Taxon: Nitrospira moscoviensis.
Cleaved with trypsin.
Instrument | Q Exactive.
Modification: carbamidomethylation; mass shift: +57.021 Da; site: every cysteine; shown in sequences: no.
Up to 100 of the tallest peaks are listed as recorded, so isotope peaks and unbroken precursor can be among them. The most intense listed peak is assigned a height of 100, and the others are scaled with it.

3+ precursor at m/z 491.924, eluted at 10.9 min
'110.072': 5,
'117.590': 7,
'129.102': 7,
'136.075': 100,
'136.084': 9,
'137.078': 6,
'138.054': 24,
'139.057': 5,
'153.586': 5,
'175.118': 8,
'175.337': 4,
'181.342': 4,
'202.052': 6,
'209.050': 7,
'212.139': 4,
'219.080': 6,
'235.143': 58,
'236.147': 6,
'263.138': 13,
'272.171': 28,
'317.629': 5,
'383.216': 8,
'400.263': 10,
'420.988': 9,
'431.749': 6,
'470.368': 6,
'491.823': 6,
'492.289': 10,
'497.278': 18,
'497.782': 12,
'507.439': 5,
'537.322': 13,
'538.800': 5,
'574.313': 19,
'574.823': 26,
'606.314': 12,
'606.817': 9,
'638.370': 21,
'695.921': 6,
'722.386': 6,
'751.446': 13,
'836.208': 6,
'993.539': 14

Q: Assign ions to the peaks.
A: 175.118 [y1]; 272.171 [y2]; 400.263 [y3]; 537.322 [y4]; 638.370 [y5]; 751.446 [y6]; 993.539 [y9]; 497.278 [y9^2]; 606.314 [y11^2]; 263.138 [b2]; 431.749 [y7-17^2]; 574.313 [y11-64^2]; 235.143 [a2]; 219.080 [int. AM[Oxidation]]; 110.072 [Imm-H]; 136.075 [Imm-Y]; 137.078 [Imm-Y 13C]; 236.147 [a2 13C]; 497.782 [y9^2 13C]; 606.817 [y11^2 13C]

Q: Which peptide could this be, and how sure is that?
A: YVAM[Oxidation]GGQITHKPR
Assignment confidence: 99%
Other contenders: none in contention